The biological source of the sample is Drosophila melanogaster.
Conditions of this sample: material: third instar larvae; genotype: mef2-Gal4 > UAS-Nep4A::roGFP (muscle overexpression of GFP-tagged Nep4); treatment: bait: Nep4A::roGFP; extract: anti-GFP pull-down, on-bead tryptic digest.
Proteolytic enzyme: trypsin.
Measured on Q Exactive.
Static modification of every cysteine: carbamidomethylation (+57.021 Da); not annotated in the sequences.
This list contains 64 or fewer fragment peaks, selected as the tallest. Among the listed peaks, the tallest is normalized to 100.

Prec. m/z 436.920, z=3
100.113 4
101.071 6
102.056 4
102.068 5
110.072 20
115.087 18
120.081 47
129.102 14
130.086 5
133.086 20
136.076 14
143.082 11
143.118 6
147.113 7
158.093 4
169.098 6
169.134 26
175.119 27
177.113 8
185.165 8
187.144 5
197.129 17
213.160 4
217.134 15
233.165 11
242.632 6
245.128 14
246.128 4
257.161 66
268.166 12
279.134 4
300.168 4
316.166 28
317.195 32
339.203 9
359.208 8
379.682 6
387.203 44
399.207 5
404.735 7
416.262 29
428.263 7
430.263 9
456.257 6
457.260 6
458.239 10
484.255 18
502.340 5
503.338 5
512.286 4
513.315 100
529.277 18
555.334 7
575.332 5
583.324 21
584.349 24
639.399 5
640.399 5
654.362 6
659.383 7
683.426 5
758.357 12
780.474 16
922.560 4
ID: AAPFAAPVAPVAAR, very strong, 99%
Elemental formula: C61H97N17O15 | Calculated mass: 1307.7350 Da | From protein: Cuticular protein 64Ad (Cpr64Ad, Q9VZF9) | Residues: 86-99 | Species: Drosophila melanogaster | Measured neutral mass: 1307.738 Da | Order not shown by the fragments: P3-F4
Annotation:
100.113 4 none
101.071 6 none
102.056 4 none
102.068 5 none
110.072 20 none
115.087 18 a2
120.081 47 Imm-F
129.102 14 none
130.086 5 none
133.086 20 none
136.076 14 none
143.082 11 b2
143.118 6 none
147.113 7 none
158.093 4 y1-NH3
169.098 6 int AP
169.134 26 int PV-CO
175.119 27 y1
177.113 8 none
185.165 8 none
187.144 5 none
197.129 17 int PV
213.160 4 none
217.134 15 int PF-CO
233.165 11 none
242.632 6 none
245.128 14 int PF
246.128 4 none
257.161 66 y5++
268.166 12 int APV
279.134 4 none
300.168 4 y3-NH3
316.166 28 int APF
317.195 32 y3
339.203 9 int AAPV
359.208 8 a4
379.682 6 none
387.203 44 b4
399.207 5 none
404.735 7 none
416.262 29 y4
428.263 7 none
430.263 9 none
456.257 6 none
457.260 6 none
458.239 10 b5
484.255 18 int PFAAP
502.340 5 none
503.338 5 none
512.286 4 none
513.315 100 y5
529.277 18 b6
555.334 7 none
575.332 5 none
583.324 21 int PFAAPV
584.349 24 y6
639.399 5 none
640.399 5 none
654.362 6 none
659.383 7 none
683.426 5 y7
758.357 12 none
780.474 16 y8
922.560 4 none